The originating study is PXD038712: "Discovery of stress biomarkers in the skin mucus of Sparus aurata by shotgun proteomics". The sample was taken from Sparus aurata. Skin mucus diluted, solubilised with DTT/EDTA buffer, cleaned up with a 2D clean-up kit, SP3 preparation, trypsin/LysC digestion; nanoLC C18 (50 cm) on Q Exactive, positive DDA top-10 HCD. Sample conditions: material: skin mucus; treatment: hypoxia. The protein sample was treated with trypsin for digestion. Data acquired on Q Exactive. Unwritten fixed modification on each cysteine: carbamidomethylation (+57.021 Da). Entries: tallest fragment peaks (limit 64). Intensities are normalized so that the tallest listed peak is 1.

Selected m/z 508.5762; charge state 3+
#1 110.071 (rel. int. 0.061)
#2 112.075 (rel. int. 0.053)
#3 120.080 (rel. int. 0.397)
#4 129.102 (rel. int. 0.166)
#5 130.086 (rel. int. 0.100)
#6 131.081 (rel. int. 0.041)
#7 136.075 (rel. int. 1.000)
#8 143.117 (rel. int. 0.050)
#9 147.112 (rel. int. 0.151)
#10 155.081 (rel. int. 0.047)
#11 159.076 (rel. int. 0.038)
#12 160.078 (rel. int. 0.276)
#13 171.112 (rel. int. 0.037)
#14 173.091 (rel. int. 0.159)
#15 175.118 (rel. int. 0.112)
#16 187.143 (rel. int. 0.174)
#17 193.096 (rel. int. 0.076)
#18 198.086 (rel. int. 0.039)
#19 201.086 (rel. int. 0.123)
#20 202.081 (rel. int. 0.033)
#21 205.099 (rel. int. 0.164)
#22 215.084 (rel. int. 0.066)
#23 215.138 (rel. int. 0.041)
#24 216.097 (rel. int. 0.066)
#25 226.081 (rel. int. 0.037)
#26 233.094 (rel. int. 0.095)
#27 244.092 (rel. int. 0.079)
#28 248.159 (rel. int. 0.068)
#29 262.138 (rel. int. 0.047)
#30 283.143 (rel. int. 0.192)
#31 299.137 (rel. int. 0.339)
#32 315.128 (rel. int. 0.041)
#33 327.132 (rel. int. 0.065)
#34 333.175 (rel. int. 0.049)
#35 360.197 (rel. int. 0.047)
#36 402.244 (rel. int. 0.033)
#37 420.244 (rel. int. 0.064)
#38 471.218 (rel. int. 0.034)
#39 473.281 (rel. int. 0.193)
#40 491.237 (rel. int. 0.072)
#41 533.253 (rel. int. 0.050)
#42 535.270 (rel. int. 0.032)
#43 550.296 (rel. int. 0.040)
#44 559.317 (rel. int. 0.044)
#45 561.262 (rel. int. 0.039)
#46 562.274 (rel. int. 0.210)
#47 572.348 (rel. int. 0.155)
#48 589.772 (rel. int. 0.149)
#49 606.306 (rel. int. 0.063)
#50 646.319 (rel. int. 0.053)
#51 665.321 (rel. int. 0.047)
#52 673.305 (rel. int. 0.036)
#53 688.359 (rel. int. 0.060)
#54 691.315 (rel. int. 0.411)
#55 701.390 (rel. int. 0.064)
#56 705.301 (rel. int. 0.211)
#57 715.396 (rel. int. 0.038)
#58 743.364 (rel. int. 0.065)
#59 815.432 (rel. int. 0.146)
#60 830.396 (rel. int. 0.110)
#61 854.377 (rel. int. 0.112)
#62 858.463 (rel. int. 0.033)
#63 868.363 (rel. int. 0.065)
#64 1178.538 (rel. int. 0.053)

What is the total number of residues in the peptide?
A total of 14 residues.

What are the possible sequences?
{"MTIGYQSHADTATK": "99%"}

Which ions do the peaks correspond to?
110.07 (imm H); 129.10 (y1-H2O+); 130.09 (y1-NH3+); 136.08 (imm Y); 147.11 (y1+); 205.10 (a2+); 215.08 (b2-H2O+); 233.09 (b2+); 248.16 (y2+); 420.24 (y4+); 471.22 (y9-NH3++); 535.27 (y5+); 561.26 (y10++); 589.77 (y11++); 606.31 (y6+); 646.32 (y12++); 743.36 (y7+); 830.40 (y8+); 1178.54 (y11+)
Likely also present: AENEVANLR [z=2] - 175.12 (y1+); 201.09 (b2+); 315.13 (b3+); 402.24 (y3+); 473.28 (y4+); 572.35 (y5+); 701.39 (y6+); 815.43 (y7+)